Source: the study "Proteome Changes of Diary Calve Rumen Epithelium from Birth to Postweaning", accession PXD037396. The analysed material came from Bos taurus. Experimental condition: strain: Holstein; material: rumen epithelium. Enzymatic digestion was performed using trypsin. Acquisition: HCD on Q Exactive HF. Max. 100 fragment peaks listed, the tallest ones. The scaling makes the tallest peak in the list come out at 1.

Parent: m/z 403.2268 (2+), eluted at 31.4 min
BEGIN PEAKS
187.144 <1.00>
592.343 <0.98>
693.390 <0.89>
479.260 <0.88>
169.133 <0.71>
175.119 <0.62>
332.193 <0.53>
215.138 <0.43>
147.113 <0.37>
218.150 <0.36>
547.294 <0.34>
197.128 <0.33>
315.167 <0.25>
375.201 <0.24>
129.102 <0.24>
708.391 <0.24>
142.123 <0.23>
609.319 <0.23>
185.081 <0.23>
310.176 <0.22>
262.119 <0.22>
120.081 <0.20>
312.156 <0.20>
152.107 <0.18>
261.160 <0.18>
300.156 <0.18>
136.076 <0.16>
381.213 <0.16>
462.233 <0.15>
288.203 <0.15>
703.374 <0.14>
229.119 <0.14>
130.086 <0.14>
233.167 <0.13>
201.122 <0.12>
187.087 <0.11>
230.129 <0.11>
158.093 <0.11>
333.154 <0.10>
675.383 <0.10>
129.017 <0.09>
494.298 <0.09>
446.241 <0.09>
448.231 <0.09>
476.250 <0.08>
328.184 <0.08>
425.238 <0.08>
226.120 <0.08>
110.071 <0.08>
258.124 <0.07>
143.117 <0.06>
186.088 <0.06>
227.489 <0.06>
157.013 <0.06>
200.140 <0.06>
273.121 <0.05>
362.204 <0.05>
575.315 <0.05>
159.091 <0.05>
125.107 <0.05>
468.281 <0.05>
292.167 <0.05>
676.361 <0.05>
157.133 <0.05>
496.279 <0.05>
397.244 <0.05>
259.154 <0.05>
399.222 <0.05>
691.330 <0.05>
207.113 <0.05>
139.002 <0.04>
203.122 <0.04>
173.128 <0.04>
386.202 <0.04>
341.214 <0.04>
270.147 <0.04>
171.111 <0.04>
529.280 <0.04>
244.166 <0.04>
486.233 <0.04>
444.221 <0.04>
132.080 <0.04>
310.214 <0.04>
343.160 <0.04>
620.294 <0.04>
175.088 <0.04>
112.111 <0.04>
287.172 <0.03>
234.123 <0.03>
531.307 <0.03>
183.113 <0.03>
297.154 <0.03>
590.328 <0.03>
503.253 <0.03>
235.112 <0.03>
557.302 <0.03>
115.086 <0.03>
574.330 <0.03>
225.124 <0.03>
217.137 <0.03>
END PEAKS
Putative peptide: PVDIAYK 99%
Modifications: none; Chemical formula: C38H60N8O11; Precursor error: +1.1 ppm; Explained intensity: 22%; Bond coverage: 6 of 6; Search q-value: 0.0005; Observed mass: 804.439 Da; Order not shown by the fragments: none
Assignments:
m/z 169.133: a2
m/z 147.113: y1
m/z 197.128: b2
m/z 129.102: y1-H2O
m/z 708.391: y6
m/z 609.319: y5
m/z 310.176: y2
m/z 312.156: b3
m/z 136.076: Imm-Y
m/z 381.213: y3
m/z 130.086: y1-NH3
m/z 494.298: y4
m/z 425.238: b4
m/z 468.281: a5
m/z 292.167: y2-H2O
m/z 496.279: b5
m/z 397.244: a4